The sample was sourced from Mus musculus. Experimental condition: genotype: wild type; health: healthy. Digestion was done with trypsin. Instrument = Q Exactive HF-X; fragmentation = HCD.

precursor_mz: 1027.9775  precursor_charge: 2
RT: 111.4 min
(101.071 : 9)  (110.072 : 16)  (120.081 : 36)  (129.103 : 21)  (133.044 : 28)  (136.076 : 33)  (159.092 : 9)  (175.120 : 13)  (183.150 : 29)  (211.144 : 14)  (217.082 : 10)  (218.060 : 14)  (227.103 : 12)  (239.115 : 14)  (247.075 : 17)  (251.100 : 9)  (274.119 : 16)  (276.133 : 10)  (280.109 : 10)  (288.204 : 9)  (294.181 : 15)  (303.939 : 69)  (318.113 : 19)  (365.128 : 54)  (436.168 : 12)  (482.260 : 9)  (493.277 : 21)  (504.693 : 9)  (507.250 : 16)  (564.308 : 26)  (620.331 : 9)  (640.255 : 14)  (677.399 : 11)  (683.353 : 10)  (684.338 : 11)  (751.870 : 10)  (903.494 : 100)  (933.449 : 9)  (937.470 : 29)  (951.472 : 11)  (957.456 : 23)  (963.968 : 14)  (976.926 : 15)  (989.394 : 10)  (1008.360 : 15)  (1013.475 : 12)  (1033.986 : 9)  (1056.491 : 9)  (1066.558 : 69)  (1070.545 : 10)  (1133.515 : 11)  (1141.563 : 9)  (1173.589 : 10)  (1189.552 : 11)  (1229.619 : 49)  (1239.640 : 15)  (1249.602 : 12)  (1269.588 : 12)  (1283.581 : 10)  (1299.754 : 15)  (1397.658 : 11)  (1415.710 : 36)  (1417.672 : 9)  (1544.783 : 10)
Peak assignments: 294.18: y2 +FK | 493.28: y4 +AQ | 677.40: y6 +LA | 903.49: y8 +PE | 1066.56: y9 +Y | 1229.62: y10 +Y | 1415.71: y11 +W | 365.13: b3 +FGC[+57.0215] | 640.26: b5 +FQ | 989.39: b7 +WY | 129.10: y1-H2O | 218.06: int. GC[+57.0215] | 227.10: int. PE | 276.13: int. FQ | 436.17: int. C[+57.0215]FQ | 482.26: int. PELAA | 101.07: Q immonium | 120.08: F immonium | 133.04: C(cam) immonium | 136.08: Y immonium | 159.09: W immonium
Leading candidate: FGC[+57.0215]FQWYYPELAAQFK, probability 0.99
Modifications: carbamidomethylation on C3 | Chemical formula: C101H131N21O24S | Calculated mass: 2053.9397 Da | Mass error: +0.4 ppm | Intensity explained: 48% | From protein: Protein XRP2 (Rp2, Q9EPK2) | Taxon: Mus musculus | Stretches of unproven order: F1-C3, F4-Q5, P9-E10, L11-A12, A13-Q14, F15-K16